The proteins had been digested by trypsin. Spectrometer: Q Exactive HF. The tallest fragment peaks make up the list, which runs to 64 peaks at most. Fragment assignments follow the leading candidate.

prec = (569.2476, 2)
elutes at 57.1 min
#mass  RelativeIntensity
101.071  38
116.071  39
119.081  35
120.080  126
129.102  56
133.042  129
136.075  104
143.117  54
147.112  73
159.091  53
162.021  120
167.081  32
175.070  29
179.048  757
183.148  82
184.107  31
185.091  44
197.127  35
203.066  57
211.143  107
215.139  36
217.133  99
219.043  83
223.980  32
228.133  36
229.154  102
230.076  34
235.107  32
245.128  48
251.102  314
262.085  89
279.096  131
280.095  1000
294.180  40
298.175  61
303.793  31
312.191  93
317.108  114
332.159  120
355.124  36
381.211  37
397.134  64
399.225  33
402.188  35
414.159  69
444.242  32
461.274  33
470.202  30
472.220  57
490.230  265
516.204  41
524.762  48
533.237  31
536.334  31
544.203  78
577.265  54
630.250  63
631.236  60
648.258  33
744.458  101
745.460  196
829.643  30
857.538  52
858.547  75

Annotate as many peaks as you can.
280.095 (y_2), 179.048 (y_1), 490.230 (y_4), 133.042 (imm C(cam)), 120.080 (imm F), 332.159 (int. PFS), 317.108 (b_3), 211.143 (int. PI), 217.133 (int. PF-CO), 312.191 (int. PIT), 262.085 (y_2-H2O), 183.148 (int. PI-CO), 544.203 (b_5-NH3), 414.159 (b_4), 397.134 (b_4-NH3), 630.250 (b_6-H2O), 298.175 (int. SPI), 631.236 (b_6-NH3), 203.066 (b_2), 472.220 (y_4-H2O), 577.265 (y_5), 245.128 (int. PF), 185.091 (int. SP), 294.180 (int. PIT-H2O), 215.139 (int. IT), 197.127 (int. IT-H2O), 230.076 (int. DN), 648.258 (b_6), 399.225 (int. SPIT), 167.081 (int. SP-H2O), 235.107 (int. FS), 175.070 (a_2)

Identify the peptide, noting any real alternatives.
{"SDNPFSPITC[+57.0215]": "high, 99%"}